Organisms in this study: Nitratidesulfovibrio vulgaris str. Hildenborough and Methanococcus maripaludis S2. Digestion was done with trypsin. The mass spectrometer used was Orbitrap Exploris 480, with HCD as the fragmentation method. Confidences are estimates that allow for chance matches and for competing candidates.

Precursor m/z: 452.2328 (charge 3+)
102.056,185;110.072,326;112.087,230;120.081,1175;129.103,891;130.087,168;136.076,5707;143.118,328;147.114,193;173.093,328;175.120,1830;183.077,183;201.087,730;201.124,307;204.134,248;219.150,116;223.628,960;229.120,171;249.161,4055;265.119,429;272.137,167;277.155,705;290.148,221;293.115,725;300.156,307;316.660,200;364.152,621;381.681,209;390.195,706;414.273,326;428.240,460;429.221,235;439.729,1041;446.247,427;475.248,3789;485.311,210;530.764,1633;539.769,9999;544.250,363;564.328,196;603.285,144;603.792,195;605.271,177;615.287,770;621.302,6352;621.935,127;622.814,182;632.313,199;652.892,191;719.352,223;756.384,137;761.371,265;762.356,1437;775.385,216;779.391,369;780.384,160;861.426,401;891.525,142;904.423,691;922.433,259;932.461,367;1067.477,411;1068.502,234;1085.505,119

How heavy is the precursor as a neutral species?
A neutral mass of 1353.677 Da follows from (m/z − 1.00728) × 3.

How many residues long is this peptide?
A total of 11 residues.

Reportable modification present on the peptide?
No.

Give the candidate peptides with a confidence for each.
{"LYEAVFADRDR": 0.99}

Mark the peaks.
175.120 y1; 290.148 y2; 446.247 y3; 223.628 y3²⁺; 632.313 y5; 316.660 y5²⁺; 390.195 y6²⁺; 439.729 y7²⁺; 475.248 y8²⁺; 539.769 y9²⁺; 621.302 y10²⁺; 277.155 b2; 272.137 y2-H2O; 428.240 y3-H2O; 429.221 y3-NH3; 544.250 y4-NH3; 615.287 y5-NH3; 761.371 y6-H2O; 762.356 y6-NH3; 381.681 y6-NH3²⁺; 861.426 y7-NH3; 932.461 y8-NH3; 530.764 y9-H2O²⁺; 249.161 a2; 173.093 int EA-CO; 183.077 int EA-H2O; 201.087 int EA; 265.119 int YE-CO; 293.115 int YE; 300.156 int EAV; 364.152 int YEA; 102.056 imm. E; 112.087 imm. R-NH3; 120.081 imm. F; 136.076 imm. Y

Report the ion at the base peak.
m/z 539.769 corresponds to y9²⁺, i.e. the last 9 residues (EAVFADRDR), charge 2+.

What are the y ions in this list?
y1, y2, y3, y5, y6, y7, y8, y9 and y10.

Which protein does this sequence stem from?
DSBA-like thioredoxin domain protein (DVU_0034, Q72G27, Nitratidesulfovibrio vulgaris), residues 166 to 176.

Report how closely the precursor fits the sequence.
Computed m/z 452.2298, giving +6.5 ppm error.